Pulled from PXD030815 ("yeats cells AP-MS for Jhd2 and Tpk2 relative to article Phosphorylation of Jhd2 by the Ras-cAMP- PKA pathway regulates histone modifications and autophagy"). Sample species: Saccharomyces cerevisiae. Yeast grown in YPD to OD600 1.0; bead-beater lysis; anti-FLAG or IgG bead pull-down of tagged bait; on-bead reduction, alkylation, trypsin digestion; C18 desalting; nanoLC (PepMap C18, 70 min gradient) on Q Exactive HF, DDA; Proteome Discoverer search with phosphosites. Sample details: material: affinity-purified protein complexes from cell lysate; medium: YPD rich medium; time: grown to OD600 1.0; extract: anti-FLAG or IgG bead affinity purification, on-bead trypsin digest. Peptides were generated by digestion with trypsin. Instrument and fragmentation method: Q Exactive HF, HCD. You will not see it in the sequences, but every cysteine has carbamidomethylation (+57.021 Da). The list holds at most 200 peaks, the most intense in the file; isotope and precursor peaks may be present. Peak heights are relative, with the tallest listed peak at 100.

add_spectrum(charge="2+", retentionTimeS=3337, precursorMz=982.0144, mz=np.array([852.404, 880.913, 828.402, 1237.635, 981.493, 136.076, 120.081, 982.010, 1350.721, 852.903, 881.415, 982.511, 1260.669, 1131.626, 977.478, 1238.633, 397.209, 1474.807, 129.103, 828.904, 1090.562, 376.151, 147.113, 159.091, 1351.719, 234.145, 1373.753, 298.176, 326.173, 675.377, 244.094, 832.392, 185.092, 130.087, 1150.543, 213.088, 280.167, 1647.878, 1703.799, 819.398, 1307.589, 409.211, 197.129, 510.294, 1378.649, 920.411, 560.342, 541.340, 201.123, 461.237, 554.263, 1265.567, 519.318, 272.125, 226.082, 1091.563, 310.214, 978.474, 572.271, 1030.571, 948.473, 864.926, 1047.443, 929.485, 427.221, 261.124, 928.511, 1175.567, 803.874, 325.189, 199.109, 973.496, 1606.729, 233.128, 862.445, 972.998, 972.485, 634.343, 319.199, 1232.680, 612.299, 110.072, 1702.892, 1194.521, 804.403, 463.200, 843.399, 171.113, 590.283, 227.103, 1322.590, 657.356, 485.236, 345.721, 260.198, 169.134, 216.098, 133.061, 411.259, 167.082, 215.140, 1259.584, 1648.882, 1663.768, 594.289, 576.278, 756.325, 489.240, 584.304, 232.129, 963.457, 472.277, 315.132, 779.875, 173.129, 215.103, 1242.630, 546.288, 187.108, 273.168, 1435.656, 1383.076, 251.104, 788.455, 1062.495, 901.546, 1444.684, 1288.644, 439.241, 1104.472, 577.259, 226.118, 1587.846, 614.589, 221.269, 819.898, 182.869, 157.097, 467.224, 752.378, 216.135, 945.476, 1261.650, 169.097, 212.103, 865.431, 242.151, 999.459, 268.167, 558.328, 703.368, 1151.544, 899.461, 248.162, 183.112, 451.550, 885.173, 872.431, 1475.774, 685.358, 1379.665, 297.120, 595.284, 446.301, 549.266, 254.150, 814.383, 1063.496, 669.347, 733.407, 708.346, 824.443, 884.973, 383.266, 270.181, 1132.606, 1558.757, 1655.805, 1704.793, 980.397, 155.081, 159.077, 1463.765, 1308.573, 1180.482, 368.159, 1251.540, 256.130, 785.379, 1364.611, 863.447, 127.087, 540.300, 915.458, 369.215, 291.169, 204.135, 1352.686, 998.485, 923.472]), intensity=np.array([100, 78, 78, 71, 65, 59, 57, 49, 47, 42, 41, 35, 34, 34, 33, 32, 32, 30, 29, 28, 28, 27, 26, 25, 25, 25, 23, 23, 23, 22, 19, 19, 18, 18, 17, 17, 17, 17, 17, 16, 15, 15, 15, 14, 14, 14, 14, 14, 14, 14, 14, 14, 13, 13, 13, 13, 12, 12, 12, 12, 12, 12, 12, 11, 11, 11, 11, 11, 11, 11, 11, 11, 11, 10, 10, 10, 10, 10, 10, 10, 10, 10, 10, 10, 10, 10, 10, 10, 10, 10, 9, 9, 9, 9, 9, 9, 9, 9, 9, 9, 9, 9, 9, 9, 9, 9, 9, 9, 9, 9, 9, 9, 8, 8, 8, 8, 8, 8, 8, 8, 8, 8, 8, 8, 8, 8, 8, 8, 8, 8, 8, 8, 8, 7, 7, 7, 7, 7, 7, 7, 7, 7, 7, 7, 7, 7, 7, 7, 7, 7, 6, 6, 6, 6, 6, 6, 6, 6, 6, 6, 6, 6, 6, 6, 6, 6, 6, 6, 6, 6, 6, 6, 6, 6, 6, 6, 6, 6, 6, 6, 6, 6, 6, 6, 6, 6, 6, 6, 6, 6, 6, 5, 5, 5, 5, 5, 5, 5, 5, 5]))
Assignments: {"147.11": "y1", "260.20": "y2", "446.30": "y4", "560.34": "y5", "788.46": "y7", "901.55": "y8", "1030.57": "y9", "1131.63": "y10", "1260.67": "y11", "1373.75": "y12", "1474.81": "y13", "261.12": "b2", "376.15": "b3", "489.24": "b4", "590.28": "b5", "703.37": "b6", "1062.50": "b9", "129.10": "y1-H2O", "130.09": "y1-NH3", "657.36": "y6-H2O", "572.27": "b5-H2O", "685.36": "b6-H2O", "233.13": "a2", "461.24": "a4", "675.38": "a6", "326.17": "internal PDL", "427.22": "internal PDLT", "540.30": "internal PDLTL", "669.35": "internal PDLTLE", "136.08": "Imm-Y", "1063.50": "b9 isotope"}
Top hit: YPDLTLETELIDNSVLK
Probability correct: 0.99
Monoisotopic mass: 1962.0197 Da; Mass error: -2.8 ppm; Explained intensity: 18%; Cleavages seen: 13 of 16; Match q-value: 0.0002; From protein: Isocitrate dehydrogenase [NAD] subunit 2, mitochondrial (IDH2, P28241); Position in protein: 226-242; Protein's organism: Saccharomyces cerevisiae; Precursor neutral mass: 1962.014 Da; Peptide ends: one end was not made by the enzyme; Order not fixed by the main ion series: Y1-P2, I11-D12, S14-V15